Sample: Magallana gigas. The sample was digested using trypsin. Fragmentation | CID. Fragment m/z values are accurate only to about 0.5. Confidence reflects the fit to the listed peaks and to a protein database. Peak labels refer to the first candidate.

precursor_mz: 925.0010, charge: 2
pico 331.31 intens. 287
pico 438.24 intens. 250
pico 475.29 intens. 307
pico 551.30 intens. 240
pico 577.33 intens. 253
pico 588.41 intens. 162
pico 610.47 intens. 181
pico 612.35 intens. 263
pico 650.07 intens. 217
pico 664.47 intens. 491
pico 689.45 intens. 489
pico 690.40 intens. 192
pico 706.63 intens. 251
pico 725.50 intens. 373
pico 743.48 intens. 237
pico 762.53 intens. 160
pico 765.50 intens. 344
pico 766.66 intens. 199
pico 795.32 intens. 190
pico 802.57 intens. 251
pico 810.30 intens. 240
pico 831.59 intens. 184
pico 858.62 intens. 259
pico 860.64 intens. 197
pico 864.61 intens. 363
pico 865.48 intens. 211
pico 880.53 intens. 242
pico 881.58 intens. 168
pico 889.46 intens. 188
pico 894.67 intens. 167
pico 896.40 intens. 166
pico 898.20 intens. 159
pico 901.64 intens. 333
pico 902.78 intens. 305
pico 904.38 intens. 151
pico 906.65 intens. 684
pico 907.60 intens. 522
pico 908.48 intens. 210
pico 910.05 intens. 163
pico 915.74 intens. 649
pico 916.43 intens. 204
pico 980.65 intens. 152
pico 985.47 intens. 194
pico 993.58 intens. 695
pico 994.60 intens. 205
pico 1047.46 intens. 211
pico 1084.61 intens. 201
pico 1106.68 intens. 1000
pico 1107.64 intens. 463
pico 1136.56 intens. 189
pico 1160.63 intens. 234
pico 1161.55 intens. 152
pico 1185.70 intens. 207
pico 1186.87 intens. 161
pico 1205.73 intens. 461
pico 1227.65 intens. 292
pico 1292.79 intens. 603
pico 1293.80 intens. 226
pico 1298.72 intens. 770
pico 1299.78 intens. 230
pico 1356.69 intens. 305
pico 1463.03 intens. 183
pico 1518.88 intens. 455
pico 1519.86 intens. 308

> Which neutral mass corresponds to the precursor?
The expression (m/z − 1.00728) × 2 evaluates to 1847.987 Da.

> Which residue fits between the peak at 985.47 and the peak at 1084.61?
Spacing 99.14 -> valine (V), residue mass 99.07.

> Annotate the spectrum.
- y10, 1106.68
- y9, 993.58
- prec-H2O++, 915.74
- y12, 1292.79
- y6, 664.47
- y10 M+1, 1107.64
- y11, 1205.73
- b15, 1518.88
- b8-H2O, 725.50
- y8, 864.61
- y7, 765.50
- b15 M+1, 1519.86
- y3, 331.31
- y5, 577.33
- b8, 743.48
- y12 M+1, 1293.80
- y8 M+1, 865.48
- b12, 1185.70
- y9 M+1, 994.60
- b11, 1084.61
- y7 M+1, 766.66
- b10, 985.47
- y14, 1463.03
- b12 M+1, 1186.87

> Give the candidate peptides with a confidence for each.
LSDAGLSVIEVTSFVSPK, probability 0.99